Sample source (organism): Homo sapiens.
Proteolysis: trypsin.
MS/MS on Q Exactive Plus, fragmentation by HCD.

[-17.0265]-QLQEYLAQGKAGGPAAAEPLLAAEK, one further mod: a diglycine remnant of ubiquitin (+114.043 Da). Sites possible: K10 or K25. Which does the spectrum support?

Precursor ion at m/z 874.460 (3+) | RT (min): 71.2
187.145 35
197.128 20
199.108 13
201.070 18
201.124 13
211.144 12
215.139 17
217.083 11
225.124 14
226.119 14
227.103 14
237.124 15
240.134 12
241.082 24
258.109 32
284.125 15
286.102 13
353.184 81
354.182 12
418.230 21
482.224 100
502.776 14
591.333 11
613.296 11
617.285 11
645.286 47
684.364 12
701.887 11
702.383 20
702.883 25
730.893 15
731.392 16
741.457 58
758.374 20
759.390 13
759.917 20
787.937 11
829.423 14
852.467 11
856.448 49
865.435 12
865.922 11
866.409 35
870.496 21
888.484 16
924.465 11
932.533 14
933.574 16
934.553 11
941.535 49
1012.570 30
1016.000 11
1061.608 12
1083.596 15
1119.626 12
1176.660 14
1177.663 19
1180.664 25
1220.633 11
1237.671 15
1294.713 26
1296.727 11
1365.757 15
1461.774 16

It sits on K10: [-17.0265]-QLQEYLAQGK[+114.0429]AGGPAAAEPLLAAEK. It is K10, and not K25, that fits y7 at 741.457, y9 at 941.535 and y10 at 1012.570.

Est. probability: 0.99
Ions assigned:
482.224	b4
353.184	b3
741.457	y7
941.535	y9
645.286	b5
258.109	int. QE
1012.570	y10
1294.713	y14
1180.664	y12
418.230	y4
870.496	y8
758.374	b6
197.128	a2
888.484	y18-NH3(2+)
1083.596	y11
1237.671	y13
1365.757	y15
226.119	int. GPA
829.423	b7
227.103	int. EP
225.124	b2
199.108	int. EP-CO
240.134	int. PAA
211.144	int. PL
1220.633	y13-NH3